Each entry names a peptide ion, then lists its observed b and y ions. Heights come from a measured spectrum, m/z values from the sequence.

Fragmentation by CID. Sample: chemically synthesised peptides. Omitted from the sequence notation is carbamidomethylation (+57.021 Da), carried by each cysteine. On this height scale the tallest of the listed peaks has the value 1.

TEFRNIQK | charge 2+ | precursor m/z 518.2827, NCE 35
403.24; 1.00 y6 2+ | 889.45; 0.45 b7 | 761.39; 0.30 b6 | 805.47; 0.16 y6 | 231.10; 0.12 b2 | 467.76; 0.07 y7 2+ | 648.31; 0.07 b5 | 275.17; 0.05 y2 | 381.20; 0.05 b6 2+ | 445.23; 0.05 b7 2+ |
502.30; 0.04 y4 | 658.40; 0.04 y5 | 388.26; 0.03 y3 | 534.27; 0.03 b4 | 147.11; 0.02 y1

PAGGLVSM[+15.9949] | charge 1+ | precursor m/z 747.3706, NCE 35
495.29; 1.00 b6 | 396.22; 0.63 b5 | 582.32; 0.44 b7 | 579.28; 0.13 y6 | 253.09; 0.08 y2 | 283.14; 0.08 b4 | 465.24; 0.07 y4 | 352.15; 0.06 y3 | 650.32; 0.04 y7 | 226.12; 0.02 b3 |
522.26; 0.02 y5

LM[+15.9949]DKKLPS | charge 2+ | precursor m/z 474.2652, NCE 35
203.10; 1.00 y2 | 745.43; 0.97 b6 | 421.74; 0.58 b7 2+ | 687.40; 0.45 y6 | 417.72; 0.39 y7 2+ | 376.15; 0.23 b3 | 632.34; 0.23 b5 | 572.38; 0.19 y5 | 316.19; 0.16 y3 | 261.13; 0.10 b2 |
444.28; 0.10 y4 | 344.21; 0.03 y6 2+ | 504.25; 0.03 b4

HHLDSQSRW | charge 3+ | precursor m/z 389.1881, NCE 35
448.23; 1.00 y3 | 252.12; 0.78 b4 2+ | 295.64; 0.46 b5 2+ | 359.67; 0.43 b6 2+ | 503.24; 0.35 b4 | 481.23; 0.31 b8 2+ | 332.16; 0.22 y5 2+ | 576.29; 0.18 y4 | 275.13; 0.17 b2 | 663.32; 0.17 y5 |
361.20; 0.12 y2 | 205.10; 0.09 y1 | 288.65; 0.07 y4 2+ | 590.27; 0.06 b5 | 403.18; 0.05 b7 2+ | 446.22; 0.05 y7 2+ | 181.10; 0.02 y2 2+ | 194.61; 0.02 b3 2+ | 224.62; 0.02 y3 2+ | 514.75; 0.02 y8 2+

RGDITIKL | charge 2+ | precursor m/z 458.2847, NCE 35
656.37; 1.00 b6 | 260.20; 0.18 y2 | 543.29; 0.16 b5 | 784.47; 0.14 b7 | 329.16; 0.10 b3 | 587.41; 0.06 y5 | 392.74; 0.05 b7 2+ | 373.28; 0.03 y3 | 442.24; 0.03 b4 | 474.33; 0.01 y4

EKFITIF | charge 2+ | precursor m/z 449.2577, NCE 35
166.09; 1.00 y1 | 279.17; 0.53 y2 | 380.22; 0.36 y3 | 732.43; 0.28 b6 | 640.37; 0.20 y5 | 405.21; 0.16 b3 | 518.30; 0.13 b4 | 366.72; 0.08 b6 2+ | 619.34; 0.04 b5

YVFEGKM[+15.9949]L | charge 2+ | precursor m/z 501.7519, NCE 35
740.36; 1.00 y6 | 263.14; 0.33 b2 | 464.25; 0.17 y4 | 370.69; 0.12 y6 2+ | 593.30; 0.10 y5 | 436.20; 0.07 b7 2+ | 539.25; 0.07 b4 | 724.37; 0.07 b6 | 410.21; 0.06 b3 | 871.40; 0.05 b7 |
279.14; 0.02 y2 | 407.23; 0.02 y3 | 839.43; 0.01 y7

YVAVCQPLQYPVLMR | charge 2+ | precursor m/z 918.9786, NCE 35
1116.62; 1.00 y9 | 615.36; 0.46 y5 | 778.43; 0.46 y6 | 1404.71; 0.33 y11 | 787.91; 0.31 y13 2+ | 1244.68; 0.26 y10 | 1059.53; 0.24 b9 | 1222.59; 0.22 b10 | 721.33; 0.21 b6 | 752.39; 0.17 y12 2+ |
702.86; 0.15 y11 2+ | 906.49; 0.11 y7 | 334.18; 0.07 b3 | 433.24; 0.06 b4 | 593.28; 0.06 b5 | 419.24; 0.05 y3 | 1418.71; 0.05 b12 | 622.84; 0.04 y10 2+ | 931.47; 0.04 b8 | 1503.78; 0.04 y12 |
1531.80; 0.04 b13 | 1662.84; 0.04 b14 | 818.39; 0.03 b7 | 1019.57; 0.03 y8 | 1574.82; 0.03 y13 | 306.16; 0.02 y2 | 558.82; 0.02 y9 2+ | 263.14; 0.01 b2 | 518.31; 0.01 y4 | 837.45; 0.01 y14 2+